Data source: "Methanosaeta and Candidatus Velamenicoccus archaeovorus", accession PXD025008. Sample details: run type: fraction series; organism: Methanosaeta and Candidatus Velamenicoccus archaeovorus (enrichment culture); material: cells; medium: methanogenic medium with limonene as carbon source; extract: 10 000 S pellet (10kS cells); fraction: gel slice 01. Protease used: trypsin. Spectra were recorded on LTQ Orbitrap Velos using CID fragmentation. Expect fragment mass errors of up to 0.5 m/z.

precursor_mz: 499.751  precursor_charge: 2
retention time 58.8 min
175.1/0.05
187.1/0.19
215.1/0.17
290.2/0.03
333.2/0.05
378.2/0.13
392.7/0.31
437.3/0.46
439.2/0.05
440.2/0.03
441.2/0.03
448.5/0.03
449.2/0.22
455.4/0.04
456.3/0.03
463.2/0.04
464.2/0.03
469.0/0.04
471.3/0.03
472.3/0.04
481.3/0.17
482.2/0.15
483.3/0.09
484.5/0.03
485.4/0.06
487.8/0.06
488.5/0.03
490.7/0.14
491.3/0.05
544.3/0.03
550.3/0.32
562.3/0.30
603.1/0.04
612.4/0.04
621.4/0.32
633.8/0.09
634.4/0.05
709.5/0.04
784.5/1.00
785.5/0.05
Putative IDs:
1) DVYALFDR | 0.99
Elemental formula: C46H67N11O14
Share of listed intensity explained: 75%
Cleavages seen: 6 of 7
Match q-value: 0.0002
Residues whose order the peaks leave open: D1-V2
Marked peaks:
175.1: y1+
187.1: a2+
215.1: b2+
290.2: y2+
378.2: b3+
392.7: y6++
437.3: y3+
449.2: b4+
490.7: precursor-H2O++
544.3: b5-H2O+
550.3: y4+
562.3: b5+
621.4: y5+
709.5: b6+
784.5: y6+
785.5: y6+ isotope